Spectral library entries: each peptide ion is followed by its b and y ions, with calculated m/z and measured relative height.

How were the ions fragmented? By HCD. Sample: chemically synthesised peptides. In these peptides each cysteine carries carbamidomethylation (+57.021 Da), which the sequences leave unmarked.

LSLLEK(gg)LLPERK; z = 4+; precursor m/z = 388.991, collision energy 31
    147.113,10 y1
    152.111,20 y2(2+)
    201.123,190 b2
    265.158,190 y4(2+)
    303.214,70 y2
    314.207,60 b3
    321.700,30 y5(2+)
    413.919,20 y9(3+)
    427.292,10 b4
    432.257,60 y3
    451.614,10 y10(3+)
    499.311,60 y7(2+)
    529.309,999 y4
    556.334,20 b5
    563.833,70 y8(2+)
    620.375,200 y9(2+)
    642.393,180 y5
    755.477,120 y6
    798.472,50 b6
    997.615,20 y7

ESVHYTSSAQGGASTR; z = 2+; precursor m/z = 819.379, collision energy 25
    175.119,50 y1
    363.199,40 y3
    453.209,490 b4
    491.257,50 y5
    548.279,150 y6
    616.273,440 b5
    661.808,999 y13(2+)
    676.337,70 y7
    711.342,220 y14(2+)
    717.320,130 b6
    747.374,90 y8
    754.858,190 y15(2+)
    804.352,60 b7
    834.406,210 y9
    921.438,270 y10
    1022.486,789 y11
    1090.480,80 b10
    1185.549,669 y12
    1275.560,40 b13
    1322.608,80 y13

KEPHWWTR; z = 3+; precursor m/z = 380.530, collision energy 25
    175.119,160 y1
    246.632,150 b4(2+)
    258.145,40 b2
    276.167,260 y2
    324.666,340 y4(2+)
    339.672,90 b5(2+)
    393.196,500 y5(2+)
    432.711,70 b6(2+)
    441.722,999 y6(2+)
    462.246,789 y3
    492.257,310 b4
    506.243,100 y7(2+)
    648.325,669 y4
    785.384,60 y5

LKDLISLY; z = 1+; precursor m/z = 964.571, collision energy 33
    182.081,40 y1
    242.186,300 b2
    295.165,70 y2
    357.213,849 b3
    382.197,30 y3
    470.297,999 b4
    583.381,500 b5
    670.413,400 b6
    783.497,290 b7
    851.487,40 y7

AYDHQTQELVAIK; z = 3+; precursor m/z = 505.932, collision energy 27
    147.113,290 y1
    215.655,30 y4(2+)
    235.108,220 b2
    260.197,250 y2
    272.197,40 y5(2+)
    308.130,10 b5(2+)
    331.234,519 y3
    358.654,140 b6(2+)
    400.747,10 y7(2+)
    422.683,180 b7(2+)
    430.302,649 y4
    487.194,280 b4
    543.386,619 y5
    543.746,80 b9(2+)
    583.830,240 y10(2+)
    593.280,40 b10(2+)
    615.252,150 b5
    628.799,20 b11(2+)
    641.344,899 y11(2+)
    672.429,999 y6
    716.300,270 b6
    722.875,559 y12(2+)
    800.488,190 y7
    844.358,150 b7
    901.535,140 y8
    973.401,300 b8
    1029.594,130 y9
    1086.485,70 b9
    1185.553,30 b10
    1256.591,20 b11

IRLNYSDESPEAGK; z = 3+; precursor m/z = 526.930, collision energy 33
    147.113,60 y1
    204.134,160 y2
    249.163,40 b4(2+)
    251.137,310 y5(2+)
    270.192,110 b2
    275.171,410 y3
    294.653,80 y6(2+)
    330.695,40 b5(2+)
    374.211,90 b6(2+)
    383.277,40 b3
    404.214,110 y4
    431.725,30 b7(2+)
    460.204,10 y9(2+)
    497.319,769 b4
    501.267,999 y5
    539.762,20 b9(2+)
    588.299,599 y6
    660.383,539 b5
    717.341,270 y7
    733.350,20 y13(2+)
    747.415,180 b6
    832.368,450 y8
    862.442,430 b7
    919.400,120 y9
    991.484,150 b8
    1078.516,50 b9

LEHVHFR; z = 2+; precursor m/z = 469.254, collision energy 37
    175.119,340 y1
    240.134,10 b4(2+)
    243.134,40 b2
    279.661,30 y4(2+)
    322.187,240 y2
    348.190,490 y5(2+)
    380.193,270 b3
    412.712,50 y6(2+)
    459.246,999 y3
    479.261,20 b4
    558.315,819 y4
    695.374,370 y5
    824.416,100 y6

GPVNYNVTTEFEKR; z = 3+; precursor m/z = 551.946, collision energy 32
    152.111,20 y2(2+)
    155.081,969 b2
    175.119,160 y1
    254.150,160 b3
    290.166,60 y4(2+)
    303.214,280 y2
    354.687,20 y5(2+)
    368.193,100 b4
    405.211,110 y6(2+)
    432.257,120 y3
    455.735,180 y7(2+)
    505.269,100 y8(2+)
    531.256,70 b5
    562.291,280 y9(2+)
    579.325,350 y4
    643.822,310 y10(2+)
    645.299,110 b6
    700.844,509 y11(2+)
    708.367,340 y5
    744.367,50 b7
    750.378,260 y12(2+)
    809.415,649 y6
    845.415,10 b8
    910.463,999 y7
    1009.531,240 y8
    1123.574,290 y9
    1286.638,50 y10

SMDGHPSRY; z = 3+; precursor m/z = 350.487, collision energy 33
    219.080,20 b2
    261.637,40 y4(2+)
    330.167,60 y5(2+)
    338.182,20 y2
    358.677,20 y6(2+)
    416.191,50 y7(2+)
    425.214,90 y3
    522.267,999 y4
    659.326,20 y5
    716.347,40 y6
    831.374,30 y7

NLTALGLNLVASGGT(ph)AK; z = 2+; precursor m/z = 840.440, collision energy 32
    147.113,210 y1
    228.134,779 b2
    329.182,250 b3
    400.219,320 b4
    513.207,250 y5
    513.303,300 b5
    600.239,430 y6
    671.276,719 y7
    770.344,330 y8
    883.428,170 y9
    997.471,470 y10
    1110.555,270 y11
    1167.577,999 y12
    1280.661,310 y13
    1351.698,230 y14

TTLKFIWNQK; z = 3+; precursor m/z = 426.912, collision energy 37
    147.113,390 y1
    195.111,50 y3(2+)
    203.103,360 b2
    275.171,500 y2
    316.187,10 b3
    389.214,979 y3
    444.282,50 b4
    482.274,170 y7(2+)
    538.816,10 y8(2+)
    575.294,999 y4
    591.350,240 b5
    688.378,380 y5
    704.434,30 b6
    835.446,500 y6
    963.541,120 y7

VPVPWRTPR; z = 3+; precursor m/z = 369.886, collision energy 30
    175.119,50 y1
    197.128,110 b2
    272.172,20 y2
    358.204,20 y5(2+)
    373.219,20 y3
    406.730,999 y6(2+)
    456.264,240 y7(2+)
    504.791,759 y8(2+)
    812.453,90 y6

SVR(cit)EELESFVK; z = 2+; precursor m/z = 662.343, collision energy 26
    147.113,200 y1
    187.108,849 b2
    246.181,100 y2
    344.193,180 b3
    393.250,80 y3
    473.235,60 b4
    480.282,300 y4
    490.750,30 y8(2+)
    569.293,719 y9(2+)
    602.278,30 b5
    609.324,300 y5
    618.827,40 y10(2+)
    715.362,20 b6
    722.408,340 y6
    844.405,10 b7
    851.451,509 y7
    980.494,999 y8
    1137.579,230 y9
    1177.573,10 b10

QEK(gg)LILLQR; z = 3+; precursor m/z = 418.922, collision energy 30
    175.119,190 y1
    208.634,30 y3(2+)
    258.108,40 b2
    265.176,20 y4(2+)
    303.178,320 y2
    307.169,20 b4(2+)
    416.262,829 y3
    500.246,40 b3
    529.346,999 y4
    613.330,50 b4
    642.430,180 y5
    726.414,40 b5
    755.514,30 y6